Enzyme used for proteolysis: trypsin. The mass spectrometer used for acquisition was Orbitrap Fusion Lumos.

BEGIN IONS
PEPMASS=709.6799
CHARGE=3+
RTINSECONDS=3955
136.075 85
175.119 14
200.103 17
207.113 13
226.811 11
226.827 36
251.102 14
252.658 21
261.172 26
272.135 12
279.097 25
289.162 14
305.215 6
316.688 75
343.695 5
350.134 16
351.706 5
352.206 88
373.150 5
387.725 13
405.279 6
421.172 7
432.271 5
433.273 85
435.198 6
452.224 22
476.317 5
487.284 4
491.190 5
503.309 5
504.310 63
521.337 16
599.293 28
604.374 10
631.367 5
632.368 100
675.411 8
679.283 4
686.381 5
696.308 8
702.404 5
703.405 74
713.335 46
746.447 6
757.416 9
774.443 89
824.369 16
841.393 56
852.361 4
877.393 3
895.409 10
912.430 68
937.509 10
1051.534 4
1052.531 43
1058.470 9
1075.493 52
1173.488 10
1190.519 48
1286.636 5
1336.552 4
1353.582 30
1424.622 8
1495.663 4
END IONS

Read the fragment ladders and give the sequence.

The precursor at m/z 709.6799, charge 3+, has a neutral mass of 2126.018 Da.

y series, read from the C-terminus, starting from water plus a proton (19.018):
y1 175.119: +156.101 = R
y2 289.162: +114.043 = N
y3 452.224: +163.062 = Y
y4 599.293: +147.069 = F
y5 713.335: +114.042 = N
y6 841.393: +128.058 = Q
y7 912.430: +71.037 = A
y8 1075.493: +163.063 = Y
y9 1190.519: +115.026 = D
y10 1353.582: +163.063 = Y
y11 1424.622: +71.040 = A
y12 1495.663: +71.041 = A
Going from the last y ion to the whole peptide (MH+): 631.36 = a gap, left open

b series, N-terminal end first, starting from the mass of a proton (1.007):
b1 433.273: +432.266 = Q with the terminal +304.21
b2 504.310: +71.037 = A
b3 632.368: +128.058 = Q
b4 703.405: +71.037 = A
b5 774.443: +71.038 = A
b6 937.509: +163.066 = Y
b7 1052.531: +115.022 = D
b9 1286.636: +234.105 = a gap that fits A + Y, or F + S, or H + P (order open)

(+304.21)-QAQAAYDYAQNFYNR matches; calculated mass 2126.014 Da.

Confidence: 99%
What each peak is:
175.119	y1
289.162	y2
452.224	y3
599.293	y4
713.335	y5
841.393	y6
912.430	y7
1075.493	y8
1190.519	y9
1353.582	y10
1424.622	y11
1495.663	y12
433.273	b1
504.310	b2
632.368	b3
703.405	b4
774.443	b5
937.509	b6
1052.531	b7
1286.636	b9
272.135	y2-NH3
435.198	y3-NH3
696.308	y5-NH3
824.369	y6-NH3
895.409	y7-NH3
1058.470	y8-NH3
1173.488	y9-NH3
1336.552	y10-NH3
487.284	b2-NH3
686.381	b4-NH3
757.416	b5-NH3
405.279	a1
476.317	a2
604.374	a3
675.411	a4
746.447	a5
200.103	int AQ
251.102	int YD-CO
279.097	int YD
350.134	int AYD
421.172	int AAYD
136.075	imm(Y)
305.215	tag ion